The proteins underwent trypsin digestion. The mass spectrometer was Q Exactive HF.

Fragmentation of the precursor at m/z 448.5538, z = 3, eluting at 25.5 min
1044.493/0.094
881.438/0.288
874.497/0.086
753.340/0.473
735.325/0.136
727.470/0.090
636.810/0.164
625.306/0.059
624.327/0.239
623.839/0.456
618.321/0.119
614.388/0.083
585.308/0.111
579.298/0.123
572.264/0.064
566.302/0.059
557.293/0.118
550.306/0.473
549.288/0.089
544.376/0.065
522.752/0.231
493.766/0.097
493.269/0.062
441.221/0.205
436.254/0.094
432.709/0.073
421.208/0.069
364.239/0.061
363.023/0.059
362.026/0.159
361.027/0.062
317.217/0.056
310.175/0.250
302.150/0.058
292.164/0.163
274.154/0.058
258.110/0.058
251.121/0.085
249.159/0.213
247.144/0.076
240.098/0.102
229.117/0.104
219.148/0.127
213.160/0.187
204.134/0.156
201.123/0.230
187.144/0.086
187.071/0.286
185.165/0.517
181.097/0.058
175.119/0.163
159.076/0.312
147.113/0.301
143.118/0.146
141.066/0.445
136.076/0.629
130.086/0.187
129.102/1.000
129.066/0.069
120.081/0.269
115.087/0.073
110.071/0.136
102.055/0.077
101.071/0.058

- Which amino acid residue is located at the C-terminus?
  Lysine, K.

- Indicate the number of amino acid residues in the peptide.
  Residues: 11.

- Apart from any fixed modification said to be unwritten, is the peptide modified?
  No reportable modification.

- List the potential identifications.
  ADLYKEGQEYK - near certain

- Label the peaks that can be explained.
  - immonium Q, 101.071
- immonium E, 102.055
- y1-H2O, 129.102
- y1-NH3, 130.086
- immonium Y, 136.076
- y1, 147.113
- a2, 159.076
- b2, 187.071
- y2-H2O, 292.164
- y2, 310.175
- y3-H2O, 421.208
- y7-NH3 2+, 432.709
- y7 2+, 441.221
- y8 2+, 522.752
- y9 2+, 579.298
- y10 2+, 636.810
- y6-H2O, 735.325
- y6, 753.340
- y7, 881.438
- y8, 1044.493

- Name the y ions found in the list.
  y1, y2, y6, y7, y8, y9 and y10.

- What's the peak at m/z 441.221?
  mz=441.221; ion=y7 2+; description=the last 7 residues (KEGQEYK), charge 2+